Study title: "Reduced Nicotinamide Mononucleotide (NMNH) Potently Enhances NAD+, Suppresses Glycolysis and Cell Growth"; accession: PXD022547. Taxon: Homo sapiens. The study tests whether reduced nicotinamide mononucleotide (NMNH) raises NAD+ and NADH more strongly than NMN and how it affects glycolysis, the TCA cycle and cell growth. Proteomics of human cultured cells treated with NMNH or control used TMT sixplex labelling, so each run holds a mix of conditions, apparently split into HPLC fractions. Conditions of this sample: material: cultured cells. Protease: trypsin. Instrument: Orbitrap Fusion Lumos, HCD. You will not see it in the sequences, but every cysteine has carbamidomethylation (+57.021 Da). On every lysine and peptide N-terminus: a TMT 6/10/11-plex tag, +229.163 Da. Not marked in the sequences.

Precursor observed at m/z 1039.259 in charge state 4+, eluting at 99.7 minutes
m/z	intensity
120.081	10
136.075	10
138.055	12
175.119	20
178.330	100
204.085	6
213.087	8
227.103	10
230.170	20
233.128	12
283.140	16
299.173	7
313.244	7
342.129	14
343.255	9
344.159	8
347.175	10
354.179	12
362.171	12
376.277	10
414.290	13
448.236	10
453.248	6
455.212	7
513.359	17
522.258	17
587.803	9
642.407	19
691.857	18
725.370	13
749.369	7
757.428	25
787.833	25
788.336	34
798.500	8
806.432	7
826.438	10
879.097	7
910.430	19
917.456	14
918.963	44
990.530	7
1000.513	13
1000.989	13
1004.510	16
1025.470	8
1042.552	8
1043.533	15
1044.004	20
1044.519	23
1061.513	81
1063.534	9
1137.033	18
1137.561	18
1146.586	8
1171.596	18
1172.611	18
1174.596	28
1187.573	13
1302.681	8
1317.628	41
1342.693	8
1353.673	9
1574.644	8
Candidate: AIVEDCSGIQFAPYTWSYPEIDKDFESSGLDR, high
Bonds covered: 16 of 31 | Protein: Tubulin-specific chaperone C (TBCC, Q15814) | Position in protein: 279-310 | Protein's organism: Homo sapiens | Observed mass: 4153.007 Da | Order not fixed by the main ion series: A1-I2, S7-G8, Q10-A12, P13-Y14, S17-Y18, P19-I21, K23-D24, F25-D31
Peaks accounted for:
ion	m/z
y1 +R	175.119
y8	910.430
y10^2 +KD	691.857
y11^2 +D	749.369
y14^2 +PEI	918.963
y16^2 +SY	1044.004
y17^2 +W	1137.033
y18^2 +T	1187.573
y20^2 +PY	1317.628
b2 +AI	414.290
b3 +V	513.359
b4 +E	642.407
b5 +D	757.428
b6 +C	917.456
b8 +SG	1061.513
b9 +I	1174.596
int PE	227.103
int GIQ	299.173
int PYT-H2O	344.159
int PYT	362.171
int PEID	455.212
imm. F	120.081
imm. Y	136.075
tag ion	230.170